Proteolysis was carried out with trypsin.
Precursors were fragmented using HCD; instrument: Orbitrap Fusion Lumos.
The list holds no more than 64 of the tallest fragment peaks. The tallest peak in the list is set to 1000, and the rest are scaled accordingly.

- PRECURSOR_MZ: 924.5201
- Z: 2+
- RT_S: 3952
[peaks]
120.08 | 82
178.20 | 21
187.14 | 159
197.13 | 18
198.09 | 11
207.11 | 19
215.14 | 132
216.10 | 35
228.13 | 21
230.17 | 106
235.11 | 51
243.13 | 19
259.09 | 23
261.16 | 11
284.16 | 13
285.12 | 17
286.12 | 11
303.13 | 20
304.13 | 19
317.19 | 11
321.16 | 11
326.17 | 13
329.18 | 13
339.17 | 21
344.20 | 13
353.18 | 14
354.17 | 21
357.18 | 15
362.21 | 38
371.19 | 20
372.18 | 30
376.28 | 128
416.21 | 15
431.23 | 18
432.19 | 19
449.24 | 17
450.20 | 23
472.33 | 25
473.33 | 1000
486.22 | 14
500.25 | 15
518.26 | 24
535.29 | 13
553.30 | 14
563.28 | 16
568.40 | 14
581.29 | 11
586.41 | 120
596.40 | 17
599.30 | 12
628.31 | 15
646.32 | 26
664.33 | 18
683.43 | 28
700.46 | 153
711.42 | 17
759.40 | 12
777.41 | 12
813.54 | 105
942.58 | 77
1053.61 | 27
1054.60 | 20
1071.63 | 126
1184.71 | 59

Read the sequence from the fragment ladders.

Given a precursor m/z of 924.5201 and a charge of 2+, the neutral mass equals 1847.026 Da.

Reading the y ions from the C-terminus, with water plus a proton (19.018) as the start:
y1 376.28: +357.26 = K(+229.16)
y2 473.33: +97.05 = P
y3 586.41: +113.08 = L/I
y4 700.46: +114.05 = N
y5 813.54: +113.08 = L/I
y6 942.58: +129.04 = E
y7 1071.63: +129.05 = E
y8 1184.71: +113.08 = L/I
From the last y ion up to MH+: 663.32 = a gap that this step does not resolve

b-ion series, N-terminus onward, starting at 1.007 (a proton):
b2 215.14: +214.13 = a gap, perhaps L/I + T
b3 362.21: +147.07 = F
b4 449.24: +87.03 = S
b6 664.33: +215.09 = a gap, perhaps N + T, or Q + S
b7 777.41: +113.08 = L/I

That gives [214.13 Da]FS[215.09 Da]LEELNLPK(+229.16); these steps do not settle the rest. L = Leu or Ile.

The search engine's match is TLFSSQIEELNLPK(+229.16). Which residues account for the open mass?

- TL: calculated 214.132, observed 214.13
- SQ: calculated 215.091, observed 215.09
Whole peptide: calculated 1847.024 Da, measured 1847.026.

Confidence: 99%
Fragment matches: 473.33: y2; 187.14: a2; 700.46: y4; 215.14: b2; 376.28: y1; 1071.63: y7; 586.41: y3; 230.17: tag ion; 813.54: y5; 120.08: Imm-F; 942.58: y6; 1184.71: y8; 235.11: internal FS; 362.21: b3; 216.10: internal SQ; 372.18: internal IEE; 683.43: y4-NH3; 1053.61: y7-H2O; 646.32: b6-H2O; 518.26: b5-H2O; 259.09: internal EE; 450.20: internal FSSQ; 339.17: internal ELN-H2O; 228.13: internal LN; 354.17: internal IEE-H2O; 1054.60: y7-NH3; 371.19: internal QIE; 303.13: internal SSQ; 207.11: internal FS-CO; 243.13: internal IE; 664.33: b6; 197.13: b2-H2O; 431.23: b4-H2O; 285.12: internal SSQ-H2O; 449.24: b4; 357.18: internal ELN; 416.21: internal SSQI; 486.22: internal EELN; 353.18: internal QIE-H2O; 568.40: y3-H2O; 344.20: b3-H2O; 329.18: internal SQI; 759.40: b7-H2O; 777.41: b7; 261.16: internal LF; 198.09: internal SQ-H2O